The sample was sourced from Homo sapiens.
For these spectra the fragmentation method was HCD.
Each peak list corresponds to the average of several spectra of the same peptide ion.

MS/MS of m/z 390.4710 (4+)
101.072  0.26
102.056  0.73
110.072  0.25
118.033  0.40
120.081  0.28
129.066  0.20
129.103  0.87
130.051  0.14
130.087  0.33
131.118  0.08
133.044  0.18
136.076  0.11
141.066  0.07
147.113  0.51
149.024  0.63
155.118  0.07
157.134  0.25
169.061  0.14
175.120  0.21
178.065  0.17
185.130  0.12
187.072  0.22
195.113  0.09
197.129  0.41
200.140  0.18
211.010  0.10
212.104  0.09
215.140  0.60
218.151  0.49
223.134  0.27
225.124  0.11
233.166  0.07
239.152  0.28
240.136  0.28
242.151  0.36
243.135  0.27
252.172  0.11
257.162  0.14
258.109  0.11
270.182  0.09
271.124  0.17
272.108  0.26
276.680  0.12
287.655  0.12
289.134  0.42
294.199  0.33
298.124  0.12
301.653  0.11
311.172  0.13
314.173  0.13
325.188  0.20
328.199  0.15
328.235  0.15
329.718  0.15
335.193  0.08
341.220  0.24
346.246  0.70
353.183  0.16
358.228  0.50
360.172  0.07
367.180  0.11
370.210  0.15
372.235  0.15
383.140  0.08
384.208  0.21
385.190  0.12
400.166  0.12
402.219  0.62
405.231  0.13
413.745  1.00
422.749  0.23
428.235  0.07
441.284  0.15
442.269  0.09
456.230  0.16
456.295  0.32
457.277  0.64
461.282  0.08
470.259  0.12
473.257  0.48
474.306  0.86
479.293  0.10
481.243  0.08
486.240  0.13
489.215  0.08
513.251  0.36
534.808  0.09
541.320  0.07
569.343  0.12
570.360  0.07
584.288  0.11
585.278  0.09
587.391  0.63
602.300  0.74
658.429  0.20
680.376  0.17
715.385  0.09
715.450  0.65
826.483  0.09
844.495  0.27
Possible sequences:
  C[Carbamidomethyl]KLAELEGALQKAK: near certain
Mods: carbamidomethylation on C1; Elemental formula: C67H119N19O21S; Theoretical neutral mass: 1557.8549 Da; Bond coverage: 12 of 13; Order taken from the database: C1-K2
What each peak is: immonium Q 101.072; immonium E 102.056; int GA 129.066; y1-18 129.103; y1-17 130.087; a1 133.044; y1 147.113; int LA-28 157.134; int EG-18 169.061; int LA 185.130; int EG 187.072; y2-18 200.140; int EL-28 215.140; y2 218.151; int EL-18 225.124; y7^3 239.152; int LQ 242.151; int EL 243.135; int QK 257.162; int EGA 258.109; b2-18 271.124; b2-17 272.108; b2 289.134; y5^2 294.199; b5^2 301.653; int LAE 314.173; int QKA 328.199; y3-18 328.235; y6^2 329.718; y3 346.246; y7^2 358.228; int GALQ 370.210; b3-18 384.208; b3-17 385.190; b3 402.219; y8-18^2 413.745; y8^2 422.749; int ALQK 441.284; int KLAE 442.269; b4-17 456.230; y4-18 456.295; y4-17 457.277; b4 473.257; y4 474.306; y9^2 479.293; y10-18^2 534.808; y5-17 570.360; b5-18 584.288; b5-17 585.278; y5 587.391; b5 602.300; y6 658.429; b6 715.385; y7 715.450; y8-18 826.483; y8 844.495